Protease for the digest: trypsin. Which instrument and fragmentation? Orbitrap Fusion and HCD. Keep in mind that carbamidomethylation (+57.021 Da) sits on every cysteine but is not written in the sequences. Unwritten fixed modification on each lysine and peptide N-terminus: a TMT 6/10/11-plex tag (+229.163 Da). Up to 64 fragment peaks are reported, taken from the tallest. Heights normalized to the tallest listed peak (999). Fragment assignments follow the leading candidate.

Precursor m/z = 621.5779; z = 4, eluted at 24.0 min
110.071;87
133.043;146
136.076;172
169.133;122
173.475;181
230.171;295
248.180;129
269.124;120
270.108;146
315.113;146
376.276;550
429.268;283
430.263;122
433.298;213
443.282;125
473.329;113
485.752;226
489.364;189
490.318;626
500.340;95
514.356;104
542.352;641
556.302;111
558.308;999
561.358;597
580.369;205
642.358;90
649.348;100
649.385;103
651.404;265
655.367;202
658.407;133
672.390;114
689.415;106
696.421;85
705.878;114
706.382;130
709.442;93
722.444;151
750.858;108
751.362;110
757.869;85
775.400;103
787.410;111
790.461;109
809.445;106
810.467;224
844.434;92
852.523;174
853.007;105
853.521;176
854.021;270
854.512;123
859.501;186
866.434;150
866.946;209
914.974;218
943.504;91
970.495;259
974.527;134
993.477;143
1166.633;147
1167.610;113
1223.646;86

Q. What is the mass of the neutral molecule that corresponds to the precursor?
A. Result 2482.282 Da; calc: (m/z − 1.00728) × 4.

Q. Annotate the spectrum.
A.
376.28: y1 +K
580.37: y3 +GF
651.40: y4 +A
722.44: y5 +A
859.50: y6 +H
974.53: y7 +D
556.30: y8^2 +H
705.88: y10^2 +LW
787.41: y11^2 +Y
866.43: y13^2 +GT
914.97: y14^2 +P
443.28: b2 +VN
558.31: b3 +D
655.37: b4 +P
809.45: b6 +PG
110.07: H immonium
136.08: Y immonium
230.17: cleaved tag
706.38: y10^2 M+1

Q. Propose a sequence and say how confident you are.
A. VNDPPGTYLWHDHAAGFK - 0.99

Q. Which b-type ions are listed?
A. b2, b3, b4 and b6.